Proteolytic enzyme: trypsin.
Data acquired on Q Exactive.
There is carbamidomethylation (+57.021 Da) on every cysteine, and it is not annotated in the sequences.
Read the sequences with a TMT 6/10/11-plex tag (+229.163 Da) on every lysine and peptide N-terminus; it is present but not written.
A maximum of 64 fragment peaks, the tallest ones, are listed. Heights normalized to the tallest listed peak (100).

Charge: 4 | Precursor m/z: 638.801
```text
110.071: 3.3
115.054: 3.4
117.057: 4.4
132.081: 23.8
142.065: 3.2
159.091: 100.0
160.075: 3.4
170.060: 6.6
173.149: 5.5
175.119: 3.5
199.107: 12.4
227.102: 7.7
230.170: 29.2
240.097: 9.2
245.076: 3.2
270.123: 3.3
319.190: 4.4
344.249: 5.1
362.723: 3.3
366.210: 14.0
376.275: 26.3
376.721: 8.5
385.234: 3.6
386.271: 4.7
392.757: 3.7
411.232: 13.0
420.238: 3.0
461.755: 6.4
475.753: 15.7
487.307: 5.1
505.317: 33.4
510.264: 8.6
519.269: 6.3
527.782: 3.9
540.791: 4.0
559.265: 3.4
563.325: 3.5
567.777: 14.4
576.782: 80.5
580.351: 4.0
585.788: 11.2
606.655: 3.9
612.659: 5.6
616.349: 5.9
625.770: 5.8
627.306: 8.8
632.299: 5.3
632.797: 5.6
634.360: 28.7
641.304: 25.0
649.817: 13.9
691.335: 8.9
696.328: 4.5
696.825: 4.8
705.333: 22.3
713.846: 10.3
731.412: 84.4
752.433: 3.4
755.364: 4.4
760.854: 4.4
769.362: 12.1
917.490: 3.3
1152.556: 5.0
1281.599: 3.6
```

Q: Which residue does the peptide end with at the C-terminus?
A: K, that is, lysine.

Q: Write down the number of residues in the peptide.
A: Residue count: 17.

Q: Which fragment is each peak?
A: 110.071 imm. H; 159.091 imm. W; 199.107 int(PE-CO); 227.102 int(PE); 230.170 intact tag; 245.076 int(DE); 366.210 y(4)++; 376.275 y(1)+; 376.721 b(5)++; 386.271 b(1)+; 411.232 b(6)-H3PO4++; 475.753 b(7)-H3PO4++; 487.307 y(2)-H2O+; 505.317 y(2)+; 519.269 b(8)-H3PO4++; 563.325 b(3)-NH3+; 576.782 b(9)-H3PO4++; 580.351 b(3)+; 616.349 y(3)-H2O+; 625.770 b(9)++; 634.360 y(3)+; 641.304 b(10)-H3PO4++; 705.333 b(11)-H3PO4++; 731.412 y(4)+; 752.433 b(5)+; 769.362 b(12)-H3PO4++; 917.490 y(5)+; 1152.556 b(9)-H3PO4+; 1281.599 b(10)-H3PO4+

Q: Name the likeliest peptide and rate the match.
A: RGHTAS(ph)ESDEQQWPEEK 95%

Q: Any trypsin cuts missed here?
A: Yes; the enzyme missed 1, after R1.